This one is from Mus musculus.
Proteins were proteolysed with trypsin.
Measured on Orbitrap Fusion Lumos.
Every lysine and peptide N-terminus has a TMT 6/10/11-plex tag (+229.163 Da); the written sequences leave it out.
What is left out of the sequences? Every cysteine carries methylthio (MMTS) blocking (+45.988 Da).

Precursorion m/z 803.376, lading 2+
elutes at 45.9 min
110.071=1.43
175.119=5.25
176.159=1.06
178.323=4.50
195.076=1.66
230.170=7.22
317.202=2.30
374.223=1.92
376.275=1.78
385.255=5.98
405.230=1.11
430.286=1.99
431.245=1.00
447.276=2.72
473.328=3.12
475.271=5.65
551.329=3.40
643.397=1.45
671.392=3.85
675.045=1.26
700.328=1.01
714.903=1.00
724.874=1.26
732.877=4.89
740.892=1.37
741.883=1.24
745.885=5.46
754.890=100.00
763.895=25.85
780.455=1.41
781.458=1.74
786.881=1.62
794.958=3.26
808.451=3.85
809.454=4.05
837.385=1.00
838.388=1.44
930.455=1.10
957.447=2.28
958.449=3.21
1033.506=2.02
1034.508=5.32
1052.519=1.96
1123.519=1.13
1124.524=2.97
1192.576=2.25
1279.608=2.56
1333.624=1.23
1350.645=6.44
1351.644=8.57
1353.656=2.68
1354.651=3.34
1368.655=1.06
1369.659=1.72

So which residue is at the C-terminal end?
Arginine, R.

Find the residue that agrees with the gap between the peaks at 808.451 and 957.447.
The gap is 148.996, which matches cysteine (C) with methylthio (MMTS) blocking, residue mass 148.997.

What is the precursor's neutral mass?
It is 1604.737 Da, since (m/z − 1.00728) × 2 gives that value.

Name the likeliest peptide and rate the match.
#1 SGTPVHCPS[+79.9663]PIR	firm

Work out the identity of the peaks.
{"y1 +R": 175.119, "y3 +PI": 385.255, "b1 +S": 317.202, "b2 +G": 374.223, "b3 +T": 475.271, "b5 +PV": 671.392, "b6 +H": 808.451, "b7 +C": 957.447, "y5-H3PO4": 551.329, "y6-H3PO4": 700.328, "y7-H3PO4": 837.385, "y9-H3PO4": 1033.506, "b9-H3PO4": 1123.519, "a3": 447.276, "a5": 643.397, "a6": 780.455, "imm H": 110.071, "tag ion": 230.170}

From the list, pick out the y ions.
y1 and y3.

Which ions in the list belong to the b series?
b1, b2, b3, b5, b6 and b7.

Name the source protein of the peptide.
BAG family molecular chaperone regulator 3 (Bag3, Q9JLV1), residues 289 to 300.